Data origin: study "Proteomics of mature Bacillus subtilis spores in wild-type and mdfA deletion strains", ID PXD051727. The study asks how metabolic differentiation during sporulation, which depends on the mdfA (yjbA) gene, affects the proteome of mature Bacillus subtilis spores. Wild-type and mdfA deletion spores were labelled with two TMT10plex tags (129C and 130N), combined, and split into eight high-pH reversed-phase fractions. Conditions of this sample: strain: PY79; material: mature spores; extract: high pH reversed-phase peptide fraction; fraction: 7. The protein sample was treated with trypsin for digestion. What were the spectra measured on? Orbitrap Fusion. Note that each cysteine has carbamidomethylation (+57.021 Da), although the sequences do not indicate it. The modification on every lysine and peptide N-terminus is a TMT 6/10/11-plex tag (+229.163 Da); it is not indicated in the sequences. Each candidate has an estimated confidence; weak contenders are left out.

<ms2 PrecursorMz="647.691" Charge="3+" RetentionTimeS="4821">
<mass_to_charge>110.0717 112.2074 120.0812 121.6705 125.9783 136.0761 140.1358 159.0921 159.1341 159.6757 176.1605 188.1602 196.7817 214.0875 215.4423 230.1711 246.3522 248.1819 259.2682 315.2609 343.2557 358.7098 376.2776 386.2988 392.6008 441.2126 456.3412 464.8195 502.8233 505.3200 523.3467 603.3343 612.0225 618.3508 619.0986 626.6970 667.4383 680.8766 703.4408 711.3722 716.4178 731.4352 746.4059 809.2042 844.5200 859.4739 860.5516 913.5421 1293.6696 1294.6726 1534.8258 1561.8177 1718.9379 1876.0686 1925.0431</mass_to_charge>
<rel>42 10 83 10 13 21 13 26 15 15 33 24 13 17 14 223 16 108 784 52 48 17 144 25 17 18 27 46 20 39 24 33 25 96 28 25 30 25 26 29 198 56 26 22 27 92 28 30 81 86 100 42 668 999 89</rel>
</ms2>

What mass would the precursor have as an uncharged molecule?
1940.051 Da, obtained as 3 × (m/z − 1.00728).

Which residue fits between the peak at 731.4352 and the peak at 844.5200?
The step is 113.0848; leucine or isoleucine (L/I) has residue mass 113.0841 and matches it.

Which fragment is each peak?
120.0812 = immonium F, 230.1711 = intact tag, 315.2609 = a1, 343.2557 = b1, 358.7098 = y4²⁺, 376.2776 = y1, 386.2988 = a2, 505.3200 = y2, 618.3508 = b4, 667.4383 = b5-CH4SO, 703.4408 = a5, 716.4178 = y4, 731.4352 = b5, 844.5200 = b6, 913.5421 = b7-H2O, 1534.8258 = y12-CH4SO

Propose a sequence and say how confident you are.
IAM(ox)GLLSFM(ox)PNEK
Chance of being right: 99%

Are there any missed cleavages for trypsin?
No.